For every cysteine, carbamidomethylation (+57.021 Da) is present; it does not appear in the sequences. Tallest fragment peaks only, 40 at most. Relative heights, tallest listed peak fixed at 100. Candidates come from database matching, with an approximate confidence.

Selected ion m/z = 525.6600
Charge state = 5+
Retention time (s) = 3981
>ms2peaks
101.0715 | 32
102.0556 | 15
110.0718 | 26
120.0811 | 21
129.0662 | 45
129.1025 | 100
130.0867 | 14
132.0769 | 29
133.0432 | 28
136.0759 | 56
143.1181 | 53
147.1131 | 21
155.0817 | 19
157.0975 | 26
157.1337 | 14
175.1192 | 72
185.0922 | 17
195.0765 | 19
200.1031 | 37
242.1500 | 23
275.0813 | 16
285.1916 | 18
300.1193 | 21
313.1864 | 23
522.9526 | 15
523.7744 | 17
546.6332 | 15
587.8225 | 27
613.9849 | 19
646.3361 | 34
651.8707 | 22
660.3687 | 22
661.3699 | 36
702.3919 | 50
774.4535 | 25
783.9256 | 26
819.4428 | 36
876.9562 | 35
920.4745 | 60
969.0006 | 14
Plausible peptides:
  AGALQCSPSDAYTKKELIECARR (confidence 90%)
Elemental formula: C109H182N34O37S2
Mass error: -8.0 ppm
Explained intensity: 65%
Species: Homo sapiens
Residues whose order the peaks leave open: A1-G2, Q5-S7, E16-R22
Ion assignments: 175.1192 y1, 920.4745 y15(2+), 136.0759 Imm-Y, 702.3919 y11(2+), 129.0662 b2, 200.1031 b3, 819.4428 y13(2+), 876.9562 y14(2+), 646.3361 y16(3+), 101.0715 a2, 133.0432 Imm-C(cam), 587.8225 y9(2+), 783.9256 y12(2+), 157.0975 int(SP-CO), 242.1500 int(LQ), 313.1864 b4, 651.8707 y10(2+), 300.1193 int(PSD), 613.9849 y15(3+), 285.1916 a4, 185.0922 int(SP), 523.7744 y8(2+), 522.9526 y12(3+), 546.6332 y13(3+), 102.0556 Imm-E, 969.0006 y16(2+)

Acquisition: Derived from Homo sapiens. Experimental condition: material: peripheral blood mononuclear cells; treatment: inflammatory stimulation; extract: cytoplasmic protein fraction; method: Q Exactive, shotgun LC-MS/MS. Peptides were produced with trypsin as the protease. The fragmentation method was HCD.